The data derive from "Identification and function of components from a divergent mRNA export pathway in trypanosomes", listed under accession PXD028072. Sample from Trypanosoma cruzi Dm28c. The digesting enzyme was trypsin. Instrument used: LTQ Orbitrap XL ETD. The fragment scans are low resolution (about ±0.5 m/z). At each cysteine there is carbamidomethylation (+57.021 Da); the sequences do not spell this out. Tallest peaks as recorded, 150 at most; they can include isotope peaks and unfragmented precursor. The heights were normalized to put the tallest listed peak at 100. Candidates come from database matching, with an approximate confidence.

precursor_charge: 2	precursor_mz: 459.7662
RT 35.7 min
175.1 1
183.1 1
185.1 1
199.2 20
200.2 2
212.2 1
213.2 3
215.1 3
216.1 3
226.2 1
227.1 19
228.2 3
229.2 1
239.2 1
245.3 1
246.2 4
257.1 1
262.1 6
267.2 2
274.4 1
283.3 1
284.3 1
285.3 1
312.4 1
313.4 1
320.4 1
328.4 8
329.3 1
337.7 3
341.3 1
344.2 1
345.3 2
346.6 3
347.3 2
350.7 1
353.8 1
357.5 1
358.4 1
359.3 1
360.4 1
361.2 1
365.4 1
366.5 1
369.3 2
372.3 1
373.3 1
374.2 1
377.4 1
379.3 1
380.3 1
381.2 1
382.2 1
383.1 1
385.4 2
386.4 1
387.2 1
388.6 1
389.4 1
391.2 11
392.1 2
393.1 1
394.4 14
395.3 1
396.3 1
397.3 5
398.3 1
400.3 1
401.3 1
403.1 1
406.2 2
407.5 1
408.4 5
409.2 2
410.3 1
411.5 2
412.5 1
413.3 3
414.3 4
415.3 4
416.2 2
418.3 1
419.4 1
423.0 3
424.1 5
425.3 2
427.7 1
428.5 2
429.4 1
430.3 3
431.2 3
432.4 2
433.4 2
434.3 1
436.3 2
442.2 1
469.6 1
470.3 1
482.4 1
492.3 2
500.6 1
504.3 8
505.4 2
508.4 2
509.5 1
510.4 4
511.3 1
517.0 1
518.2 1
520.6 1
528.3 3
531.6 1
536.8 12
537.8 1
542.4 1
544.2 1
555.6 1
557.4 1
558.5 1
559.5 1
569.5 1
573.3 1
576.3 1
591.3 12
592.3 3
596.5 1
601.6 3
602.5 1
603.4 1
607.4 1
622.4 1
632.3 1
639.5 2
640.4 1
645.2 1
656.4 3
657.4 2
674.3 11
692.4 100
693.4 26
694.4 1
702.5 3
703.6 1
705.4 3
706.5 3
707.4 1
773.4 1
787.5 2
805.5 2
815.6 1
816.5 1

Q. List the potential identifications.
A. IITSIESR
Confidence: 99%

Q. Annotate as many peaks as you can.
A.
m/z 199.2: a2
m/z 227.1: b2
m/z 262.1: y2
m/z 328.4: b3
m/z 391.2: y3
m/z 392.1: y3 iso1
m/z 394.4: y7-H2O^2
m/z 397.3: b4-H2O
m/z 398.3: b4-H2O iso1
m/z 415.3: b4
m/z 504.3: y4
m/z 505.4: y4 iso1
m/z 510.4: b5-H2O
m/z 511.3: b5-H2O iso1
m/z 528.3: b5
m/z 591.3: y5
m/z 592.3: y5 iso1
m/z 657.4: b6
m/z 674.3: y6-H2O
m/z 692.4: y6
m/z 693.4: y6 iso1

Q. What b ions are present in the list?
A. b2, b3, b4, b5 and b6.